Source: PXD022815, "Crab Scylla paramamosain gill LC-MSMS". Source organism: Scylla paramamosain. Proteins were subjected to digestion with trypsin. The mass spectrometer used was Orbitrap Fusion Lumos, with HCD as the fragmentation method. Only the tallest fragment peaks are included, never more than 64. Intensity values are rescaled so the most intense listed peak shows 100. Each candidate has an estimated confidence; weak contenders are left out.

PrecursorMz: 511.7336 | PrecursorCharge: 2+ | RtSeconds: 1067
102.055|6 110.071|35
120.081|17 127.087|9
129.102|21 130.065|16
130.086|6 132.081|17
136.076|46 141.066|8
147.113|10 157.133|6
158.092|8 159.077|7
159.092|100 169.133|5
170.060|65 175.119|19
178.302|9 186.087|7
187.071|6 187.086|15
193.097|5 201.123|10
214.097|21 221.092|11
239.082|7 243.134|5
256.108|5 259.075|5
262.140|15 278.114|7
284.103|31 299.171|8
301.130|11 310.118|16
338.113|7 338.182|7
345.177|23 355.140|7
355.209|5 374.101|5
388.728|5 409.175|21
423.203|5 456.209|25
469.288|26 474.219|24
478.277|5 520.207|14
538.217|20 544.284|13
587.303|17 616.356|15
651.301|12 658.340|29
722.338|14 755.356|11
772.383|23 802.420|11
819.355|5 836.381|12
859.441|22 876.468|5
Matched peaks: 147.113 = y1 +K, 262.140 = y2 +D, 409.175 = y3 +M[+15.9949], 538.217 = y4 +E, 651.301 = y5 +I, 722.338 = y6 +A, 836.381 = y7 +N, 301.130 = b2 +WN, 129.102 = y1-H2O, 130.086 = y1-NH3, 345.177 = y3-CH4SO, 474.219 = y4-CH4SO, 520.207 = y4-H2O, 587.303 = y5-CH4SO, 658.340 = y6-CH4SO, 772.383 = y7-CH4SO, 819.355 = y7-NH3, 284.103 = b2-NH3, 355.140 = b3-NH3, 299.171 = int. NAI, 102.055 = imm E, 159.092 = imm W
Candidates, best first:
* WNAIEM[+15.9949]DK: 0.99
Modifications: oxidation on M6; Calculated mass: 1021.4539 Da; Error: -1.2 ppm; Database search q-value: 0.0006; Order not shown by the fragments: none